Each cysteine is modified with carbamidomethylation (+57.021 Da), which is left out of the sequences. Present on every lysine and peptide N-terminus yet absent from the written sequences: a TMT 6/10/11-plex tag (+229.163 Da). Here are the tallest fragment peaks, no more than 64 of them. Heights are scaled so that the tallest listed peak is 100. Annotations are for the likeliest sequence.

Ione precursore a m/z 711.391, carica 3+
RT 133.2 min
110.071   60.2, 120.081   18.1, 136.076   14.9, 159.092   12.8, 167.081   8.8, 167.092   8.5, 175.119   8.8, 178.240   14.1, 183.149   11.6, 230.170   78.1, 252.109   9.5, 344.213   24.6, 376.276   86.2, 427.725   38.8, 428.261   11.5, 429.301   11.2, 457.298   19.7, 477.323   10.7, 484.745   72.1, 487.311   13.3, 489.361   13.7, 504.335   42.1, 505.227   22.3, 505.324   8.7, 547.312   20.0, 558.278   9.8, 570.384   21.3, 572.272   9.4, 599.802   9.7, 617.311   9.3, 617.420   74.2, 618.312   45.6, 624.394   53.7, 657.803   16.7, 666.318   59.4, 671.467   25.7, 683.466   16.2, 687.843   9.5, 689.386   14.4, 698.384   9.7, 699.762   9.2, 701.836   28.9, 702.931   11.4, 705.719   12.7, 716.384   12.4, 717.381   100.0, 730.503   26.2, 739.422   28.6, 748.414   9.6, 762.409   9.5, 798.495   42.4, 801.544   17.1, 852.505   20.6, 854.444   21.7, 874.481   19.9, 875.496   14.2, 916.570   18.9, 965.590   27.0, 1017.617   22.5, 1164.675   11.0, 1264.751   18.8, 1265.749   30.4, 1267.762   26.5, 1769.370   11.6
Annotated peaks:
m/z 376.28: y1
m/z 504.34: y2
m/z 617.42: y3
m/z 730.50: y4
m/z 801.54: y5
m/z 916.57: y6
m/z 1017.62: y7
m/z 1164.68: y8
m/z 505.23: b2
m/z 618.31: b3
m/z 717.38: b4
m/z 854.44: b5
m/z 427.73: b5(2+)
m/z 484.75: b6(2+)
m/z 558.28: b7(2+)
m/z 666.32: b9(2+)
m/z 701.84: b10(2+)
m/z 487.31: y2-NH3
m/z 599.80: b8-H2O(2+)
m/z 657.80: b9-NH3(2+)
m/z 689.39: a4
m/z 705.72: precursor-NH3(3+)
m/z 252.11: int(HN)
m/z 110.07: immonium H
m/z 120.08: immonium F
m/z 230.17: cleaved tag
Candidates:
  CDLVHNFTDAIIQK [confident, 99%]
Modifications: only the fixed ones
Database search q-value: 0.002
Peptide ends: one end was not made by the enzyme
Residues the ladder does not order: C1-D2

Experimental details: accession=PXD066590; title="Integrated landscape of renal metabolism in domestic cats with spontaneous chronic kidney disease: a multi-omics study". The material is from Felis catus. Experimental condition: material: kidney medulla. Protease: trypsin. MS used: Orbitrap Fusion Lumos.